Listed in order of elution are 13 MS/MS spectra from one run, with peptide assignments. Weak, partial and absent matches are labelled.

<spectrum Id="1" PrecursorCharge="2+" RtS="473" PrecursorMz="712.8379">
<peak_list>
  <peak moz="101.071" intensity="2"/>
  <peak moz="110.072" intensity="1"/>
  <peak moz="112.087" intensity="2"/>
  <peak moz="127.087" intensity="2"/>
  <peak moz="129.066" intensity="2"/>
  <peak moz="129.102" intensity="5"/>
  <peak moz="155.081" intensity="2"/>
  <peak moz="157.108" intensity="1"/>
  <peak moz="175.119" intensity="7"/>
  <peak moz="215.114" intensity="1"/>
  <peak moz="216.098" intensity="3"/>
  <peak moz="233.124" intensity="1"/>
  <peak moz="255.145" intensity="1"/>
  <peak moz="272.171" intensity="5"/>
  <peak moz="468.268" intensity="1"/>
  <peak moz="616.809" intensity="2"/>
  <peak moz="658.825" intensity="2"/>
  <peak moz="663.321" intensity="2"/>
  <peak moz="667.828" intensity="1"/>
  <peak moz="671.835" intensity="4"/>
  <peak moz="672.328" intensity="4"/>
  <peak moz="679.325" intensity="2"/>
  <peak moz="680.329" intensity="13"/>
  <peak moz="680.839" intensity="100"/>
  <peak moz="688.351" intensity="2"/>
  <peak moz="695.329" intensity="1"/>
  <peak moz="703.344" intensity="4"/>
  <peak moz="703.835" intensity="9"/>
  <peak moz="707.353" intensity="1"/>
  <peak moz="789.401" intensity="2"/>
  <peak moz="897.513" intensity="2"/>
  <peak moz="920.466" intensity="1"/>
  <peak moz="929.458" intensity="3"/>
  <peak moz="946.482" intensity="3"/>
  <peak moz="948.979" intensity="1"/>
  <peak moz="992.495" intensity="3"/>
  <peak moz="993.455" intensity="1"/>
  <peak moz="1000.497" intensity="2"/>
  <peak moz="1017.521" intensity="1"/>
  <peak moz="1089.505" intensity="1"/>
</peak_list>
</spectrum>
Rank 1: GASQAGM(ox)TGYGRPR - good
Cleavages seen: 4 of 13
Order not fixed by the main ion series: G1-A2, Q4-R12
Ions assigned:
a2 101.071
immonium R-NH3 112.087
b2 129.066
y1-H2O 157.108
y1 175.119
b3 216.098
y2-NH3 255.145
y2 272.171
y4-NH3 468.268
precursor-CH4SO^2 680.839
y6-NH3 688.351
precursor-H2O^2 703.835
y7-NH3 789.401
y9-CH4SO 946.482
y9-NH3 993.455
y10-CH4SO 1017.521
b12-CH4SO 1089.505

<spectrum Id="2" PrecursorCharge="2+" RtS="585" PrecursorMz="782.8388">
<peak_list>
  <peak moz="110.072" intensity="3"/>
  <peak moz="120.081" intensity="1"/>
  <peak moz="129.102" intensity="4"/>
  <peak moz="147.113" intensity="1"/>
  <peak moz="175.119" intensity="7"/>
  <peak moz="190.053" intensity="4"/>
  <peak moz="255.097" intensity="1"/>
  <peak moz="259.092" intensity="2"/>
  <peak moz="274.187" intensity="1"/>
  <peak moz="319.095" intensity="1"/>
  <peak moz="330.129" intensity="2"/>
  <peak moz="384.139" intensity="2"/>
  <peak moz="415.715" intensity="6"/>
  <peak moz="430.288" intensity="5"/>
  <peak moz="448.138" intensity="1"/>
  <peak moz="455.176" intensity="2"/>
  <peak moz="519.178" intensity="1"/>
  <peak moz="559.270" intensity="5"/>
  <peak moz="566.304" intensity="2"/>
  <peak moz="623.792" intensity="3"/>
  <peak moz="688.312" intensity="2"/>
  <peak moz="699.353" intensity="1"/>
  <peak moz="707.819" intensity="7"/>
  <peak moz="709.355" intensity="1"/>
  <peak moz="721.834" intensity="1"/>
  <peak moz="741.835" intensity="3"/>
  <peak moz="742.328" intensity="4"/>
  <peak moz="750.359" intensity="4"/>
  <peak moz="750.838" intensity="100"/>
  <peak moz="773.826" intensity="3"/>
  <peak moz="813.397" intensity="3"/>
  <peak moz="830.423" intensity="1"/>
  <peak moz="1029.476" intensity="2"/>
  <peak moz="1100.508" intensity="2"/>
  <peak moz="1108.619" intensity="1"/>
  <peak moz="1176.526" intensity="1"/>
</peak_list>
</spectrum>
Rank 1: (ac)-M(ox)EEASEGGGNDRVR - firm
Cleavages seen: 8 of 13
Order not fixed by the main ion series: S5-E6, G7-D11
Ions assigned:
y1 175.119
b1 190.053
b2-CH4SO 255.097
y2 274.187
b2 319.095
int EEA 330.129
b3-CH4SO 384.139
y8^2 415.715
y3 430.288
b3 448.138
b4-CH4SO 455.176
b4 519.178
y11^2 559.270
y12^2 623.792
y13^2 688.312
y6-NH3 699.353
precursor-CH4SO^2 750.838
precursor-H2O^2 773.826
y8-NH3 813.397
y8 830.423
y10-NH3 1029.476
y11-NH3 1100.508

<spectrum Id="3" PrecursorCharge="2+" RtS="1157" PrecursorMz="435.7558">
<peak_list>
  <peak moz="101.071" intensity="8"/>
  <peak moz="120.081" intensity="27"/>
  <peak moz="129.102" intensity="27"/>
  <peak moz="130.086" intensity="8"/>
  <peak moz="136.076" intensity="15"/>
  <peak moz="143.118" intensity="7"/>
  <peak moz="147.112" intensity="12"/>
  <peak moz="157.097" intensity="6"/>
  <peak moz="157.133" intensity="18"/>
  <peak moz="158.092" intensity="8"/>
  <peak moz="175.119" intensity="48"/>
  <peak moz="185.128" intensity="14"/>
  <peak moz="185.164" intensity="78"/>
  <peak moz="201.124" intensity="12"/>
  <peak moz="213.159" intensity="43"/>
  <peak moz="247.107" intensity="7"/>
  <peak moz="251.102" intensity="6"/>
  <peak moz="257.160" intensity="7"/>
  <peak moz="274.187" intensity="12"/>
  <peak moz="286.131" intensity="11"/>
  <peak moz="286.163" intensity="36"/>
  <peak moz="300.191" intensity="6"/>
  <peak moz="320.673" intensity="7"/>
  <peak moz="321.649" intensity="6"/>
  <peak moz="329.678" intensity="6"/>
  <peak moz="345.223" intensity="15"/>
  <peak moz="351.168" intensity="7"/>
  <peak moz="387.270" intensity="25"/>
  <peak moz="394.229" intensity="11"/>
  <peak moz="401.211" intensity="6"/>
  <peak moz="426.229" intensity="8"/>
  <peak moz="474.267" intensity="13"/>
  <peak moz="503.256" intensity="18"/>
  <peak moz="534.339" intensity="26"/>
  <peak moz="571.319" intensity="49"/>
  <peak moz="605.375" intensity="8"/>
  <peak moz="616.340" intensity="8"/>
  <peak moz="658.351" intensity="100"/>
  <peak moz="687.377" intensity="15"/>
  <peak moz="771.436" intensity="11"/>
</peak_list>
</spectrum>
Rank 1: VLSPEAVR - firm
Cleavages seen: 7 of 7
Order not fixed by the main ion series: none
Ions assigned:
y1-NH3 158.092
y1 175.119
a2 185.164
int LS 201.124
b2 213.159
y2-NH3 257.160
y2 274.187
y5^2 286.163
b3 300.191
y6-H2O^2 320.673
y6^2 329.678
y3 345.223
y4 474.267
y5 571.319
y6 658.351
y7 771.436

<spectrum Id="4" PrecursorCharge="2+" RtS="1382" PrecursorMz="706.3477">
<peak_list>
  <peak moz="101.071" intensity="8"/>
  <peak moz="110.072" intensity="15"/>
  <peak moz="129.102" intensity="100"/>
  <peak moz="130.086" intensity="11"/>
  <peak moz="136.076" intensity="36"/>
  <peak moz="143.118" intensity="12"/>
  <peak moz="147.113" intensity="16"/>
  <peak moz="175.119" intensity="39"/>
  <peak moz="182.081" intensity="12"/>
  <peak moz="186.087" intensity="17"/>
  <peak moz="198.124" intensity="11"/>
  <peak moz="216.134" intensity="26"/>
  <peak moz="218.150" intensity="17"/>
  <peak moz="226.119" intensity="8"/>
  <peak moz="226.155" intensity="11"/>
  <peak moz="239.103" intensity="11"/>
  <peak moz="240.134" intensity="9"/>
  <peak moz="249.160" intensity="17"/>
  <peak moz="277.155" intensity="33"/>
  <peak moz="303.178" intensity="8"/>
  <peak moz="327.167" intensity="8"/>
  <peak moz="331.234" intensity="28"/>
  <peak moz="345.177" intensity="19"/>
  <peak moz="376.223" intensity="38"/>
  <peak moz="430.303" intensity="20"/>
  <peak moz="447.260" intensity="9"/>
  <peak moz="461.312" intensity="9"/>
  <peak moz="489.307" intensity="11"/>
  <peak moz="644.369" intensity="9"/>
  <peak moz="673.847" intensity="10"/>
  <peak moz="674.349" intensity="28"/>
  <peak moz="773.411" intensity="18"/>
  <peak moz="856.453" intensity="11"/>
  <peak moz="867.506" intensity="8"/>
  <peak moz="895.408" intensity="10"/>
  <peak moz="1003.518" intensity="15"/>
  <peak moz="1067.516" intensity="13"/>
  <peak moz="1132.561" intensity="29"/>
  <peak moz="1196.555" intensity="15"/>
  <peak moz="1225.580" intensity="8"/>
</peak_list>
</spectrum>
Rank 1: SKEFM(ox)EEVIQR - firm
Cleavages seen: 6 of 10
Order not fixed by the main ion series: S1-K2, F4-M5, E7-I9
Ions assigned:
immonium Q 101.071
y1 175.119
b2-H2O 198.124
b2 216.134
y2 303.178
b3-H2O 327.167
b3 345.177
y5 644.369
precursor-CH4SO^2 674.349
y6 773.411
y7-CH4SO 856.453
y8-CH4SO 1003.518
y8 1067.516
y9-CH4SO 1132.561
y9 1196.555

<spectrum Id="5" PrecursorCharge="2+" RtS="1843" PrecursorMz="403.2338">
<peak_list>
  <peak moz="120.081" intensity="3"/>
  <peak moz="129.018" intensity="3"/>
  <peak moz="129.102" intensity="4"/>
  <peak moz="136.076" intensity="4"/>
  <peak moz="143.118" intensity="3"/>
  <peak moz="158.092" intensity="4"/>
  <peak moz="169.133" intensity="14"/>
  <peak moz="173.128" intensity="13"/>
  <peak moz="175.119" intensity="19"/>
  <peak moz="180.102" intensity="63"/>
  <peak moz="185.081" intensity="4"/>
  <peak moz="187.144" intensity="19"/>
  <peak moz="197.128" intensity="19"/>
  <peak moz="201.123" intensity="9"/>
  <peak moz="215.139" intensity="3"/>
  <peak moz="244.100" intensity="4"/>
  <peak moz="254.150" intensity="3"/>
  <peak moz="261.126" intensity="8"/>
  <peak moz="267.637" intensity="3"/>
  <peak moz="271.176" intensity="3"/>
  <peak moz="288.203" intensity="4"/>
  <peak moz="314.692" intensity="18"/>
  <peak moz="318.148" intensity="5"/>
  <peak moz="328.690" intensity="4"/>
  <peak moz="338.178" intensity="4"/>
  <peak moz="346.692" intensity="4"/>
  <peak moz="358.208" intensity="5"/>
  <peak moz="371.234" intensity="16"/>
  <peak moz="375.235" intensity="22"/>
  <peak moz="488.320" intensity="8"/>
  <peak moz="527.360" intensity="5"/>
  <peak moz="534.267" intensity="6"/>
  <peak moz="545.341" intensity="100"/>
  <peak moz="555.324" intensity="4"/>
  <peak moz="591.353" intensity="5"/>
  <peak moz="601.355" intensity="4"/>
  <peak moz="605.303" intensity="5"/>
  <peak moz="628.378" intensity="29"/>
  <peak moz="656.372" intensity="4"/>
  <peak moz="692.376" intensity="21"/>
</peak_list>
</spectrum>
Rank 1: LM(ox)GISIR - firm
Cleavages seen: 6 of 6
Order not fixed by the main ion series: none
Ions assigned:
y1-NH3 158.092
int IS-CO 173.128
y1 175.119
b2-CH4SO 197.128
int IS 201.123
b3-CH4SO 254.150
b2 261.126
y2-NH3 271.176
y2 288.203
y6-CH4SO^2 314.692
b3 318.148
y6-NH3^2 338.178
y6^2 346.692
y3-NH3 358.208
precursor-CH4SO^2 371.234
y3 375.235
y4 488.320
y5 545.341
y6-CH4SO 628.378
y6 692.376

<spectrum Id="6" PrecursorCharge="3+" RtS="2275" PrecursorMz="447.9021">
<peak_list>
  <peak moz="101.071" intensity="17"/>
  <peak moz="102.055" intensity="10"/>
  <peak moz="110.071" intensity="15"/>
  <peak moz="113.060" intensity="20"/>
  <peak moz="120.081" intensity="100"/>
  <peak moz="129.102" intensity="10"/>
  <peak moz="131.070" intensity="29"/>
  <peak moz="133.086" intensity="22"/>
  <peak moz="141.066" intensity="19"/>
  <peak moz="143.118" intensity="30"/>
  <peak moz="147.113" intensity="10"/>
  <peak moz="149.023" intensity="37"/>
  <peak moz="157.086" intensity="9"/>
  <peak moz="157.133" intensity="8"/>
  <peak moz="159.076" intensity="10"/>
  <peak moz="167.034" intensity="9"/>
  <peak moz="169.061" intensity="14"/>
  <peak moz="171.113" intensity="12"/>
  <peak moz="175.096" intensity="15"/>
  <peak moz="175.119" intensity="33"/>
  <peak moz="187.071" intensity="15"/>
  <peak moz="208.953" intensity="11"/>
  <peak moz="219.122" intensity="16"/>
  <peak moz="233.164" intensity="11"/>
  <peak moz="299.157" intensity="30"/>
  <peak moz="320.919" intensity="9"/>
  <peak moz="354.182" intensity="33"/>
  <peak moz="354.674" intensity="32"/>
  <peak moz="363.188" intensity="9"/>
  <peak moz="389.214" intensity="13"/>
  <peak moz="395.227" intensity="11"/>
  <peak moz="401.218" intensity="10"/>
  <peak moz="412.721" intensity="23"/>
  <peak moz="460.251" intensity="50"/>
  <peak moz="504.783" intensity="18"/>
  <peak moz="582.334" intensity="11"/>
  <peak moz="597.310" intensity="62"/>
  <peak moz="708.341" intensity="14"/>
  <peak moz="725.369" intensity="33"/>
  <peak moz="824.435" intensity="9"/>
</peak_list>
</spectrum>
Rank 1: EGFLAVQHAVDR - firm
Cleavages seen: 8 of 11
Order not fixed by the main ion series: E1-G2, L4-A5, V10-D11
Ions assigned:
immonium Q 101.071
a1 102.055
immonium H 110.071
immonium F 120.081
int AV-CO 143.118
a2 159.076
b2-H2O 169.061
int AV 171.113
y1 175.119
b2 187.071
y5^2 299.157
y6-H2O^2 354.182
y6-NH3^2 354.674
y6^2 363.188
y3 389.214
y7^2 412.721
y4 460.251
y9^2 504.783
y5 597.310
y6-NH3 708.341
y6 725.369
y7 824.435

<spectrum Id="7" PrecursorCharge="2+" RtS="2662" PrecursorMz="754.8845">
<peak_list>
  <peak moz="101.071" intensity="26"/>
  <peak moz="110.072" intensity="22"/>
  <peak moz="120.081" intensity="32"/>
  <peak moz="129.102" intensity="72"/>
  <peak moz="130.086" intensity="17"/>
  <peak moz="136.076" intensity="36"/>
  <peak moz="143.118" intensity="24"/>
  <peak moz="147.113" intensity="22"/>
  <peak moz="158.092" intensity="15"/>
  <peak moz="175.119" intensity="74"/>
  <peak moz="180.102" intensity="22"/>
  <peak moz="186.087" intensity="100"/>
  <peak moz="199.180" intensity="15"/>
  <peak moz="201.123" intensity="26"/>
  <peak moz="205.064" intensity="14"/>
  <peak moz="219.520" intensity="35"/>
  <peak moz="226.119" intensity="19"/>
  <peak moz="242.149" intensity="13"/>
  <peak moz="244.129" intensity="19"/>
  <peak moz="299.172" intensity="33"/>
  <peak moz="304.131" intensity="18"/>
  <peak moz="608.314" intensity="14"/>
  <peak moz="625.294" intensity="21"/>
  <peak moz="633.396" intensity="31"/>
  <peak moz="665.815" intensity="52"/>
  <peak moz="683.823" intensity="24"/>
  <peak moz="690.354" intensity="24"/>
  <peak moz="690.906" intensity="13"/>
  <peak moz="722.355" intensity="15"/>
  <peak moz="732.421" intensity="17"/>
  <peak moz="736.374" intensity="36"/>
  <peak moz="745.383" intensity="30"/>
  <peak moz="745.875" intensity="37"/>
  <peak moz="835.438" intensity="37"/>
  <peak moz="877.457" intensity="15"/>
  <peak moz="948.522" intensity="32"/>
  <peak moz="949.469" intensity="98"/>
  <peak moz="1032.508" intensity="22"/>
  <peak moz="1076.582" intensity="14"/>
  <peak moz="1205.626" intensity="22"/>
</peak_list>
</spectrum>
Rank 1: VGM(ox)EQLVQNATFR - firm
Cleavages seen: 7 of 12
Order not fixed by the main ion series: V1-M3, N9-F12
Ions assigned:
immonium Q 101.071
immonium F 120.081
a2 129.102
y1-NH3 158.092
y1 175.119
b3 304.131
y5 608.314
y6 736.374
precursor-H2O^2 745.875
y7 835.438
y8 948.522
y9 1076.582
y10 1205.626

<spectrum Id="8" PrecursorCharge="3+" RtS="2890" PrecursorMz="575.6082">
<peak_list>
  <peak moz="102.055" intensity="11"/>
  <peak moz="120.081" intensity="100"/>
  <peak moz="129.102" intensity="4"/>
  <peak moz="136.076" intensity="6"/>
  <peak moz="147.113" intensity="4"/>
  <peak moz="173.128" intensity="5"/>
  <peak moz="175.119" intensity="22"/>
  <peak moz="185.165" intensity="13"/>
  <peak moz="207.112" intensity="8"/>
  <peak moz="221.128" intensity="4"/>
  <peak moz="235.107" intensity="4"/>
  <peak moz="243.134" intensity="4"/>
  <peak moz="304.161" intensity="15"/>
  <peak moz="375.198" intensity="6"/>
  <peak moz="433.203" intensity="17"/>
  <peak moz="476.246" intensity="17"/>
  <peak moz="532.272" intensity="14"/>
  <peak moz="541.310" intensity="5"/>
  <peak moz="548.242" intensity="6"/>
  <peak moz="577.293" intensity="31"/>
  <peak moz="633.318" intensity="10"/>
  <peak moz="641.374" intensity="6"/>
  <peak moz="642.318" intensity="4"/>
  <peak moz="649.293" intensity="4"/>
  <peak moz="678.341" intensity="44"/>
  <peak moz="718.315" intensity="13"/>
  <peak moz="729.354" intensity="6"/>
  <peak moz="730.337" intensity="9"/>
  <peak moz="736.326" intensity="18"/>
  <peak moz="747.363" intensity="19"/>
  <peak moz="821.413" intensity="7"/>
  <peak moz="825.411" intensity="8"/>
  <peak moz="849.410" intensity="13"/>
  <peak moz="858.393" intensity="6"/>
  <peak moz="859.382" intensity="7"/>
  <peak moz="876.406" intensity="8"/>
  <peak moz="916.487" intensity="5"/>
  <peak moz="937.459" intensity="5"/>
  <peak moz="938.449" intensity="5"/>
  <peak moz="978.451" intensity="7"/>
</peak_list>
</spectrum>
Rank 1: ERDFTSLENTVEER - firm
Cleavages seen: 10 of 13
Order not fixed by the main ion series: E1-F4
Ions assigned:
a1 102.055
immonium F 120.081
y1 175.119
int LE 243.134
y2 304.161
y3 433.203
y4 532.272
b4 548.242
y5 633.318
b5 649.293
b6-H2O 718.315
y6-H2O 729.354
y6-NH3 730.337
b6 736.326
y6 747.363
a7 821.413
b7 849.410
y7-H2O 858.393
y7-NH3 859.382
y7 876.406
b8 978.451

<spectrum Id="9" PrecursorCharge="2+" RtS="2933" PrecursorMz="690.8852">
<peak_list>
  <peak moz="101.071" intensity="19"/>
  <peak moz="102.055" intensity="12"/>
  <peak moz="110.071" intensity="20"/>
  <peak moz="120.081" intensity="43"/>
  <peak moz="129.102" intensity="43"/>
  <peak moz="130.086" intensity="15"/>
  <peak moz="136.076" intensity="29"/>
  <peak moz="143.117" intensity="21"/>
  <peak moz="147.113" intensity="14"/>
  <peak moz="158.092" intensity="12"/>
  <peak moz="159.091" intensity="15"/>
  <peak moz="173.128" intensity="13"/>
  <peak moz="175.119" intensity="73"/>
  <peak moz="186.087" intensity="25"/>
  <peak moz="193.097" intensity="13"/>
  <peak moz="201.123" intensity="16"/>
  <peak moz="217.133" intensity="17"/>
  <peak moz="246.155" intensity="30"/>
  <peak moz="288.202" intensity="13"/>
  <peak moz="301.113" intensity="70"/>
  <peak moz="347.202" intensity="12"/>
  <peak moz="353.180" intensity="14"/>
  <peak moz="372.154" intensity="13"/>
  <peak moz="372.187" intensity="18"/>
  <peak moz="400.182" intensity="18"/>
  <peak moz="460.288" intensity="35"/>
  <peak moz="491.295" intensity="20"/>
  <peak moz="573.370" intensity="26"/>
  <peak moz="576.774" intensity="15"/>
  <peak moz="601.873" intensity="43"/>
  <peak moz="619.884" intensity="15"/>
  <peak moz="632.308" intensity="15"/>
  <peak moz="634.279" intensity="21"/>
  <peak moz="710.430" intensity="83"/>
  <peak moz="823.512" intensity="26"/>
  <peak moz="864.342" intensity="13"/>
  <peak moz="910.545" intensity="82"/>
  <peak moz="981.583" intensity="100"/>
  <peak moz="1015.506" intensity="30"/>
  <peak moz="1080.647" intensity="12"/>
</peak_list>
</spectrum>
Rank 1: GGADVASIHLLTAR - firm
Cleavages seen: 11 of 13
Order not fixed by the main ion series: G1-A3
Ions assigned:
immonium H 110.071
a3 158.092
int SI-CO 173.128
y1 175.119
b3 186.087
int SI 201.123
y2 246.155
b4 301.113
y3 347.202
a5 372.187
b5 400.182
y4 460.288
y9^2 491.295
y5 573.370
y6 710.430
y7 823.512
y8 910.545
y9 981.583
y10 1080.647

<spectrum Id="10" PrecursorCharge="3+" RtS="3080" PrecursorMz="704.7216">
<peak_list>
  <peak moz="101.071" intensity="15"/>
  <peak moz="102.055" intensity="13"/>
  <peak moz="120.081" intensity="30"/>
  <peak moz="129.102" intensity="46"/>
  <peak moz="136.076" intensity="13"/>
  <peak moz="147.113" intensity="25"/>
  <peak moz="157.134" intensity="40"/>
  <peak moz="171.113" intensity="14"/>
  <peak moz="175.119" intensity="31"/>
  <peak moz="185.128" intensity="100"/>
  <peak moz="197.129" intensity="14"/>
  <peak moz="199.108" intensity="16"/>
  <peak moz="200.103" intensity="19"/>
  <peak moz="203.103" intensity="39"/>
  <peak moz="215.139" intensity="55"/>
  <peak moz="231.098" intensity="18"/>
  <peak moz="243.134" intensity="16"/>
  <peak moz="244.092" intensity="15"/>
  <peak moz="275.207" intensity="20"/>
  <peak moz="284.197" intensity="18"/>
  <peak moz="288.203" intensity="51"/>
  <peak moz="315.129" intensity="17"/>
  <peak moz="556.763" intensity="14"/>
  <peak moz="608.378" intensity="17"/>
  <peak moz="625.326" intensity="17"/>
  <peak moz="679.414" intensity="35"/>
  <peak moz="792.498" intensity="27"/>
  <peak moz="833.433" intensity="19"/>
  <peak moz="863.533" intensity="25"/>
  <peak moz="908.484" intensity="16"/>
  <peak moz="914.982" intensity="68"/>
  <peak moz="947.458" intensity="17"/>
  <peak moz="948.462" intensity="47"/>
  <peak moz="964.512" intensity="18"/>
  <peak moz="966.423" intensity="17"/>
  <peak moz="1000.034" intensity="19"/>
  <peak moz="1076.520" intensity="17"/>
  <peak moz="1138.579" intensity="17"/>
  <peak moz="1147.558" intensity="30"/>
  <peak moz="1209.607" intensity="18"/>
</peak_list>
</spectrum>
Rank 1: IAVPRNPEENEAIASFVKK - firm
Cleavages seen: 9 of 18
Order not fixed by the main ion series: P4-E11, S15-V17
Ions assigned:
immonium E 102.055
immonium F 120.081
y1-H2O 129.102
y1 147.113
a2 157.134
int AV 171.113
b2 185.128
int VP 197.129
int EN 244.092
y2 275.207
b3 284.197
int NEA 315.129
y5 608.378
y6 679.414
y7 792.498
y8 863.533
y16^2 914.982
y17^2 964.512
y18^2 1000.034

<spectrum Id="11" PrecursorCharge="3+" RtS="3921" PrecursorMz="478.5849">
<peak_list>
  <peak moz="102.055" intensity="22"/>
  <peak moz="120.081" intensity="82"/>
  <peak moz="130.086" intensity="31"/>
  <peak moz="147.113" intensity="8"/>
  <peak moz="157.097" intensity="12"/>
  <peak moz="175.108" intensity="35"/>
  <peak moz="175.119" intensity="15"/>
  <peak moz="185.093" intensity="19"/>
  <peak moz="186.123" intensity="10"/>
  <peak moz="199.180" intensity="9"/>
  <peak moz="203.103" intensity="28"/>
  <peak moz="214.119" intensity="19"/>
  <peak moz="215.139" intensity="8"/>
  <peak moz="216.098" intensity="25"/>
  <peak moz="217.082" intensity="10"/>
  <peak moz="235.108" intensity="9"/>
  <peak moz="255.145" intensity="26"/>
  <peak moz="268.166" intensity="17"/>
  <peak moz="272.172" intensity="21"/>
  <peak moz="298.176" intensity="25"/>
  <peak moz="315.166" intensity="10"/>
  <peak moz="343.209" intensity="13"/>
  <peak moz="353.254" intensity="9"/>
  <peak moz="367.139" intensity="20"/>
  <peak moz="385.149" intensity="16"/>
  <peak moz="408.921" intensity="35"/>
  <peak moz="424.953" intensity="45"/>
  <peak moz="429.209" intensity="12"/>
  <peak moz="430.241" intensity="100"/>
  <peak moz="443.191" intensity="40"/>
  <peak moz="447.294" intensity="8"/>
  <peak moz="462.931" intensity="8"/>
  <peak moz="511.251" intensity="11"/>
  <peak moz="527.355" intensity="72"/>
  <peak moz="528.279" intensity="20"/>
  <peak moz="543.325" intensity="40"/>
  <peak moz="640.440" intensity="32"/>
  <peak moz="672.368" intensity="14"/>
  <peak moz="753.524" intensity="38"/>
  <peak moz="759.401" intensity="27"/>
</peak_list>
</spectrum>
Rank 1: TNVNVFSELSAPR - firm
Cleavages seen: 11 of 12
Order not fixed by the main ion series: T1-N2
Ions assigned:
immonium E 102.055
immonium F 120.081
y1 175.119
int NV-CO 186.123
int NV 214.119
b2 216.098
int SE 217.082
int FS 235.108
y2-NH3 255.145
y2 272.172
b3 315.166
y3 343.209
b4 429.209
y4 430.241
b5-NH3 511.251
b5 528.279
y5 543.325
y6 672.368
y7 759.401

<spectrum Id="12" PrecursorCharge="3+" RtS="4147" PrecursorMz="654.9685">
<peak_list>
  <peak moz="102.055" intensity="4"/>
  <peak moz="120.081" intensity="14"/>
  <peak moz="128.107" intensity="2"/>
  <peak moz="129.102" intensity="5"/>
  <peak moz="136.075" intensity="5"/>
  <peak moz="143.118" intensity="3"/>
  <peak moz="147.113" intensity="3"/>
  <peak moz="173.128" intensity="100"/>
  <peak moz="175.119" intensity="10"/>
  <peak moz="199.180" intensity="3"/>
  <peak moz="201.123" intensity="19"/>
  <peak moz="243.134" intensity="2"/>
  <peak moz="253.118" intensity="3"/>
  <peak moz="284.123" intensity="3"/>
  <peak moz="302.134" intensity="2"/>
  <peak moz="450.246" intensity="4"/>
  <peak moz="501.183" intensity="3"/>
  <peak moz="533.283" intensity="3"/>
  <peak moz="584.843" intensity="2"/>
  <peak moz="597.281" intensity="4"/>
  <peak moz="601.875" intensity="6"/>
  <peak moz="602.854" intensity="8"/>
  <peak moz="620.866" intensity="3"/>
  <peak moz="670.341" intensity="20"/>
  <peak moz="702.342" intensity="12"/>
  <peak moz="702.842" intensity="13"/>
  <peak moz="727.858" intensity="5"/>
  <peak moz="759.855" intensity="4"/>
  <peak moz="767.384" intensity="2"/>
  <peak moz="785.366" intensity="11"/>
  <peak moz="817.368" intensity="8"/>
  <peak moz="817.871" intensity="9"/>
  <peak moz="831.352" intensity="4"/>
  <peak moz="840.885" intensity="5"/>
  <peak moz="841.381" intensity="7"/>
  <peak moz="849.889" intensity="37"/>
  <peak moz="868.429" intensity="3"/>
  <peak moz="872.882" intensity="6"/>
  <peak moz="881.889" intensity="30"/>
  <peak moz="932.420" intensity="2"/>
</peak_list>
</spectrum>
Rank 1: SLEDDIRSDTSFM(ox)FQR - firm
Cleavages seen: 7 of 15
Order not fixed by the main ion series: S1-L2, I6-F12, F14-Q15
Ions assigned:
immonium E 102.055
immonium F 120.081
a2 173.128
y1 175.119
b2 201.123
int LE 243.134
y3 450.246
y4-CH4SO 533.283
y4 597.281
y11-CH4SO^2 670.341
y11^2 702.342
y11^2 13C 702.842
y12-CH4SO^2 727.858
y12^2 759.855
y6-CH4SO 767.384
y13-CH4SO^2 785.366
y13^2 817.368
y13^2 13C 817.871
y14-CH4SO^2 849.889
y7-CH4SO 868.429
y14-H2O^2 872.882
y14^2 881.889

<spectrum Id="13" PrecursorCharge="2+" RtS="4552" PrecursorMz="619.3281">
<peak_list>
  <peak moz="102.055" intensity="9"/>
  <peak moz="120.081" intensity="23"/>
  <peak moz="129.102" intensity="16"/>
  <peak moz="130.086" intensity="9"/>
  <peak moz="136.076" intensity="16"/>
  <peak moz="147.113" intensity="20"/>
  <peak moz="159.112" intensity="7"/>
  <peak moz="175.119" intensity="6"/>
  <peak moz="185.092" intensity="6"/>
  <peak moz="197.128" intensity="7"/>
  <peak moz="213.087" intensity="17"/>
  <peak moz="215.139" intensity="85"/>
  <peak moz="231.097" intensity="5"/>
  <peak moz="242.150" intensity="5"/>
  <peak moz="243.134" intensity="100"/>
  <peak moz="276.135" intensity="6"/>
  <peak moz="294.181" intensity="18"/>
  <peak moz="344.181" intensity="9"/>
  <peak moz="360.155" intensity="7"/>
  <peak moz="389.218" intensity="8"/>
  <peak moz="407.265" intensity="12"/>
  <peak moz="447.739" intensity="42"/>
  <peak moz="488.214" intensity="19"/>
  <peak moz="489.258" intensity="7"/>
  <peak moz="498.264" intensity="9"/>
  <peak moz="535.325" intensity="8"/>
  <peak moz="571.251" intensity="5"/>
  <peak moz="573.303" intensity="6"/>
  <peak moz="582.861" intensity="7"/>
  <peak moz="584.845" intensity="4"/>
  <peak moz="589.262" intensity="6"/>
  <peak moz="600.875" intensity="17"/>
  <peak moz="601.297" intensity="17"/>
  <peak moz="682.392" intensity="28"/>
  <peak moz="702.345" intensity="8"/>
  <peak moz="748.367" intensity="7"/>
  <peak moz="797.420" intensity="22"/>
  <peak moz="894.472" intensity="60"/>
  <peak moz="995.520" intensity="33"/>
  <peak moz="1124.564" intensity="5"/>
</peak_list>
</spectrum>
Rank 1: LETRGYNEKK - fair
Ions assigned:
immonium E 102.055
y1-H2O 129.102
y1-NH3 130.086
immonium Y 136.076
y1 147.113
int ET-H2O 213.087
a2 215.139
int ET 231.097
b2 243.134
b3 344.181
y7^2 447.739
y8-H2O^2 489.258
y8^2 498.264
b6-H2O 702.345
y7 894.472
y8 995.520
y9 1124.564

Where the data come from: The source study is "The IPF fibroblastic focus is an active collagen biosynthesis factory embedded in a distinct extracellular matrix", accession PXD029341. Species: Homo sapiens. Experimental condition: material: lung tissue, laser capture microdissected; clinical group: non-fibrotic control. Enzyme: trypsin. Run on Q Exactive HF, fragmented with HCD.